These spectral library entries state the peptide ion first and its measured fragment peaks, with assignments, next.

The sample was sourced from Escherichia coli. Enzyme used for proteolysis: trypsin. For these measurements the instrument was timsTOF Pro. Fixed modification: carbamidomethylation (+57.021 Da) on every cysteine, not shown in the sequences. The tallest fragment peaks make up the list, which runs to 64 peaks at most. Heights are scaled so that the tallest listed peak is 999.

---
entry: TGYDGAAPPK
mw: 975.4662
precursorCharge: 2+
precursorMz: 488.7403
data:
  341.218: 999  # y3+
  655.343: 347  # y7+
  454.201: 302
  269.125: 255
  540.312: 244  # y6+
  396.614: 236
  818.395: 226  # y8+
  313.157: 217
  322.022: 200
  527.151: 193
  330.144: 190
  636.247: 183
  748.350: 179
  506.151: 160
  315.122: 153
  833.384: 148
  875.402: 145
  531.328: 144
  447.185: 141
  412.057: 140
  298.161: 139
  855.321: 138
  851.227: 136
  717.384: 127
  448.176: 124
  244.170: 124  # y2+
  382.154: 123
  342.238: 121
  562.158: 118
  689.337: 118
  604.289: 115
  459.099: 109
  361.154: 109
  625.294: 109
  413.247: 106
  409.033: 106
  437.161: 106  # b4+
  505.269: 104
  636.278: 103
  845.381: 99
  716.382: 94
  597.281: 89
  341.188: 88
  581.263: 83
  504.221: 82
  573.189: 82
  575.216: 74
  660.310: 64
  585.260: 62
  724.307: 44
  731.333: 30
  708.347: 29
  269.146: 21
How sure: secure, 99%